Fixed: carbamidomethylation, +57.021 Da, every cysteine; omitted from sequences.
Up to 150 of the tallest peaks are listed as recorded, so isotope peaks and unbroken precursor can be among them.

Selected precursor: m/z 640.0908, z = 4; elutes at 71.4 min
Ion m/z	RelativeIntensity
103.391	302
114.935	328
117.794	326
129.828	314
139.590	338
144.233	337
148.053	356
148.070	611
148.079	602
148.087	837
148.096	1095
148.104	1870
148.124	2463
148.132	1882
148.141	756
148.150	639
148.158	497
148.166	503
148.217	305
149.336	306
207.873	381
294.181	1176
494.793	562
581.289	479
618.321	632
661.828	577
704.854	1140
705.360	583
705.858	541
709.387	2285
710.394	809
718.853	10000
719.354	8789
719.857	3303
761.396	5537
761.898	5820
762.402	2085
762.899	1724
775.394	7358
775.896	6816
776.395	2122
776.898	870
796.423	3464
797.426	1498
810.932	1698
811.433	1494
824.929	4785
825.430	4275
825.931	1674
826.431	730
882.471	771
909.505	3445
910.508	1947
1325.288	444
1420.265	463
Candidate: SDMDLRRTLFSNIVLSGGSTLFK [80%]; or SDM[Oxidation]DLRRTLFANIVLSGGSTLFK [5%]
The evidence is split between these peptides.
Matched peaks, taking the likeliest candidate: 294.181 [y2], 709.387 [y7], 796.423 [y8], 909.505 [y9], 661.828 [b11++], 718.853 [b12++], 775.394 [b13++], 824.929 [b14++], 710.394 [y7 M+1], 719.354 [b12++ M+1], 719.857 [b12++ M+2], 775.896 [b13++ M+1], 776.395 [b13++ M+2], 776.898 [b13++ M+3], 797.426 [y8 M+1], 825.430 [b14++ M+1], 825.931 [b14++ M+2], 826.431 [b14++ M+3], 910.508 [y9 M+1]

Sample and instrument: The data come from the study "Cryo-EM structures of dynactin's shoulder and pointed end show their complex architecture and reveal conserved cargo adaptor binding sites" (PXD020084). The analysed material came from Homo sapiens. The sample: run type: fraction series; material: purified dynactin complex from brain; treatment: BS3 crosslinking; dose: 1.5 mM BS3; time: 2 hours crosslinking at 4 °C; extract: strong cation exchange crosslink enrichment; fraction: SCX fractions 20-21. The digest was prepared with trypsin. Tandem mass spectra were obtained on Orbitrap Fusion Lumos.